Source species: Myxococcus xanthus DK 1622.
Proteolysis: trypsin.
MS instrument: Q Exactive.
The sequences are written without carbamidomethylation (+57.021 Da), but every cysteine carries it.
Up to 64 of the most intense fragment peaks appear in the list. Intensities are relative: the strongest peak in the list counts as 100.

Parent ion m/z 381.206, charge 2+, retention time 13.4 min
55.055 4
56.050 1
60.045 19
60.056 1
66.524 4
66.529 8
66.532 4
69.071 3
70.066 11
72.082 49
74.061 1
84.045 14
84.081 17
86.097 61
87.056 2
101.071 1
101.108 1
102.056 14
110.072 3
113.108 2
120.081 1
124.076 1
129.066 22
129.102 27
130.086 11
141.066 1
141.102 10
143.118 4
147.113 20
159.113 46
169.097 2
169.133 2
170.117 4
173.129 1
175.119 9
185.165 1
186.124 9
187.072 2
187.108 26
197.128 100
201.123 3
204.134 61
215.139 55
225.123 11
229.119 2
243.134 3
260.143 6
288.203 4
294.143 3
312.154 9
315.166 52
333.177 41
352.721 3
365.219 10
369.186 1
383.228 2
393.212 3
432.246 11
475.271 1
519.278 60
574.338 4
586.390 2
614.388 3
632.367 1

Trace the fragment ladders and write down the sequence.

Precursor record: m/z 381.206 | charge 2+ | neutral mass 760.397 Da.

y series, read from the C-terminus, beginning at water plus a proton (19.018):
y1 147.113: +128.095 = K
y2 204.134: +57.021 = G
y3 333.177: +129.043 = E
y4 432.246: +99.069 = V
y5 519.278: +87.032 = S
y6 632.367: +113.089 = L/I
Final y -> MH+: 129.04 = E

Peptide matched to the spectrum: EISVEGK, computed mass 760.397 Da. Caveat: nothing in these steps tells L from I.

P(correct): 0.99
Labelled peaks: imm(S) at 60.045, imm(V) at 72.082, imm(E-H2O) at 84.045, imm(K-NH3) at 84.081, imm(L/I) at 86.097, imm(K) at 101.108, a1 at 102.056, y1-H2O at 129.102, y1-NH3 at 130.086, y1 at 147.113, int IS-CO at 173.129, y2-H2O at 186.124, int EG at 187.072, y2-NH3 at 187.108, int IS at 201.123, y2 at 204.134, a2 at 215.139, b2-H2O at 225.123, int VE at 229.119, b2 at 243.134, y5++ at 260.143, b3-H2O at 312.154, y3-H2O at 315.166, y3 at 333.177, y4 at 432.246, y5 at 519.278, y6 at 632.367